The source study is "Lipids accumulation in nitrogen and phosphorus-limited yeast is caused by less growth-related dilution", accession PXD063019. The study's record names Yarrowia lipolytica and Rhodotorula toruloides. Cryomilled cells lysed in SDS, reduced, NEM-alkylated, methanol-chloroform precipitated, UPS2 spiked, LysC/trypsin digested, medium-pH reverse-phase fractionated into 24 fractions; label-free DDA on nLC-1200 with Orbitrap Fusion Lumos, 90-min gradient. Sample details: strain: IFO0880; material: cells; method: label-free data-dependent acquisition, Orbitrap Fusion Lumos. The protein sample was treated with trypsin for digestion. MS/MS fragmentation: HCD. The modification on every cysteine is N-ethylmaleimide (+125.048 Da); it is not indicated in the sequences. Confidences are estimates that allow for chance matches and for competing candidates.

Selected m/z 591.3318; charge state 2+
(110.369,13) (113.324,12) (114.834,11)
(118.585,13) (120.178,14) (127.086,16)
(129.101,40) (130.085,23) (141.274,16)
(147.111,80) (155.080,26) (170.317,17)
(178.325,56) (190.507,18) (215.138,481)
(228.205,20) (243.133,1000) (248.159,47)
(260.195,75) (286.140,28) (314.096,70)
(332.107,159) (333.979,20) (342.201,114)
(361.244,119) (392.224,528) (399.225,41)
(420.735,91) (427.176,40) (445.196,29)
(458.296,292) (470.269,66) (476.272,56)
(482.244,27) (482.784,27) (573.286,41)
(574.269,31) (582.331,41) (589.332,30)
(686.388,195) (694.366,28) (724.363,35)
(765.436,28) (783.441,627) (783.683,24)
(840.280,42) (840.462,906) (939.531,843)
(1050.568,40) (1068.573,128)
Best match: IEVGPPMPLTK 0.99
PTMs: none; Chemical formula: C54H92N12O15S; Calculated mass: 1180.6526 Da; Bond coverage: 10 of 10; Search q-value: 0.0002; From protein: BY PROTMAP: gi|472585843|gb|EMS23385.1| stress responsive alpha beta barrel domain protein [Rhodosporidium toruloides NP11] gi|647395763|emb|CDR37443.1| RHTO0S02e14950g1_1 [Rhodosporidium toruloides] (FGENESH: predicted gene_5.48, A0A0K3CDH5); Protein positions: 40-50; Protein's organism: Rhodotorula toruloides; Order taken from the database: none
Assigned peaks: int GP-CO = 127.086; y1-H2O = 129.101; y1-NH3 = 130.085; y1 = 147.111; int GP = 155.080; a2 = 215.138; b2 = 243.133; y2 = 248.159; int EVG = 286.140; b3 = 342.201; y3 = 361.244; y7 2+ = 392.224; b4 = 399.225; y8 2+ = 420.735; y4 = 458.296; y9 2+ = 470.269; precursor-H2O 2+ = 582.331; y5 = 589.332; y6 = 686.388; b7 = 724.363; y7-H2O = 765.436; y7 = 783.441; y8 = 840.462; y9 = 939.531; y10-H2O = 1050.568; y10 = 1068.573